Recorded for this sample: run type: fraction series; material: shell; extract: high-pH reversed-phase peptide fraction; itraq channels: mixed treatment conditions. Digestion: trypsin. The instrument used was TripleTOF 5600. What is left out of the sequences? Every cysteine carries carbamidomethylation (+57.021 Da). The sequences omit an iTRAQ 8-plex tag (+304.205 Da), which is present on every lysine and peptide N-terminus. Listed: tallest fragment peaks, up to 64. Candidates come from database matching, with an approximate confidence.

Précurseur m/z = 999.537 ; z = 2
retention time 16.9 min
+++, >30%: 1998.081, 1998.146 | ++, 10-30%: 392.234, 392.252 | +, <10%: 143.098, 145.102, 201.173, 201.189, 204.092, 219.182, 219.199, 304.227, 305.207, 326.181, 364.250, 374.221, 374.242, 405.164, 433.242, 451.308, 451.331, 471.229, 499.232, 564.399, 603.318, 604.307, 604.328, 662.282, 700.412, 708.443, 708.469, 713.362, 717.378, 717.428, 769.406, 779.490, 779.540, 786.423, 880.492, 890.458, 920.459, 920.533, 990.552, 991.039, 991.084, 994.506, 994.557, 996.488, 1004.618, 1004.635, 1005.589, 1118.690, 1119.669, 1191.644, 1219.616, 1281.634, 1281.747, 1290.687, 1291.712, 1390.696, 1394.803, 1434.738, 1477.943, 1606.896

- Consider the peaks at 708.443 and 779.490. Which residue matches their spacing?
  The gap comes to 71.047. The residue that fits is alanine (A), residue mass 71.037.

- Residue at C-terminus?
  K, lysine.

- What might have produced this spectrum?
  SPDIYNPQAGSLK, probability 99%

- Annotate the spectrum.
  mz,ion
392.252,b1
994.506,b6
604.328,b3
880.492,b5
779.490,y5
708.443,y4
1004.618,y7
991.039,parent-NH3(2+)
1290.687,b9
990.552,parent-H2O(2+)
1394.803,y10
1191.644,a8
364.250,a1
564.399,y2
1434.738,b11
1219.616,b8
1606.896,y12